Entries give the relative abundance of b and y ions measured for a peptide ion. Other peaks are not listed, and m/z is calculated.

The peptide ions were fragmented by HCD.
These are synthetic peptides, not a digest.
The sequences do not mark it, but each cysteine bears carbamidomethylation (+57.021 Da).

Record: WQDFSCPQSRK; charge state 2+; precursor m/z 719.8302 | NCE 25
147.113 (3) "y_1+"
303.214 (5) "y_2+"
315.145 (51) "b_2+"
390.246 (10) "y_3+"
430.172 (29) "b_3+"
431.714 (2) "y_7++"
505.248 (12) "y_8++"
518.305 (2) "y_4+"
562.761 (24) "y_9++"
577.241 (8) "b_4+"
615.357 (51) "y_5+"
626.791 (38) "y_10++"
646.777 (7) "b_10++"
664.273 (4) "b_5+"
775.388 (27) "y_6+"
824.303 (6) "b_6+"
862.420 (43) "y_7+"
1009.488 (37) "y_8+"
1049.415 (2) "b_8+"
1124.515 (100) "y_9+"
1252.574 (7) "y_10+"
1292.548 (3) "b_10+"

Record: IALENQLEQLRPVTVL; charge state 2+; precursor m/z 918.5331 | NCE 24
132.102 (1) "y_1+"
185.128 (20) "b_2+"
231.170 (5) "y_2+"
298.213 (14) "b_3+"
332.218 (16) "y_3+"
427.255 (18) "b_4+"
528.339 (87) "y_5+"
541.298 (11) "b_5+"
654.867 (13) "b_11++"
669.357 (24) "b_6+"
684.440 (100) "y_6+"
703.394 (3) "b_12++"
705.409 (4) "y_12++"
752.928 (22) "b_13++"
769.930 (6) "y_13++"
782.441 (20) "b_7+"
797.524 (36) "y_7+"
803.452 (34) "b_14++"
826.473 (21) "y_14++"
852.986 (17) "b_15++"
861.991 (4) "y_15++"
911.483 (14) "b_8+"
925.583 (42) "y_8+"
1039.542 (20) "b_9+"
1054.625 (60) "y_9+"
1152.626 (31) "b_10+"
1167.710 (44) "y_10+"
1295.768 (15) "y_11+"
1308.727 (78) "b_11+"
1409.811 (31) "y_12+"
1504.848 (15) "b_13+"
1538.854 (13) "y_13+"
1605.896 (3) "b_14+"
1651.938 (3) "y_14+"

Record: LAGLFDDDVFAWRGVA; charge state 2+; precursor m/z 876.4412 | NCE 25
185.128 (27) "b_2+"
242.150 (82) "b_3+"
355.234 (45) "b_4+"
502.302 (21) "b_5+"
617.329 (8) "b_6+"
659.362 (39) "y_6+"
699.328 (6) "y_12++"
732.356 (6) "b_7+"
784.381 (10) "y_14++"
806.431 (74) "y_7+"
819.899 (6) "y_15++"
831.917 (41) "b_15++"
847.383 (14) "b_8+"
905.499 (28) "y_8+"
946.452 (17) "b_9+"
1020.526 (26) "y_9+"
1093.520 (9) "b_10+"
1135.553 (33) "y_10+"
1250.580 (73) "y_11+"
1397.648 (100) "y_12+"
1567.754 (14) "y_14+"

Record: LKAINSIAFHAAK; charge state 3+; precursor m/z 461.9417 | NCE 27
147.113 (14) "y_1+"
213.627 (4) "y_4++"
218.150 (5) "y_2+"
242.186 (14) "b_2+"
287.161 (5) "y_5++"
289.187 (10) "y_3+"
313.223 (6) "b_3+"
314.195 (6) "b_6++"
322.679 (12) "y_6++"
370.737 (1) "b_7++"
379.221 (3) "y_7++"
422.737 (3) "y_8++"
426.246 (17) "y_4+"
426.307 (2) "b_4+"
479.759 (15) "y_9++"
536.301 (9) "y_10++"
540.350 (2) "b_5+"
548.319 (4) "b_10++"
571.819 (39) "y_11++"
573.314 (31) "y_5+"
583.838 (2) "b_11++"
619.356 (1) "b_12++"
627.382 (38) "b_6+"
635.867 (25) "y_12++"
644.352 (100) "y_6+"
740.466 (4) "b_7+"
757.436 (11) "y_7+"
811.504 (2) "b_8+"
844.468 (10) "y_8+"
958.510 (17) "y_9+"
1071.595 (1) "y_10+"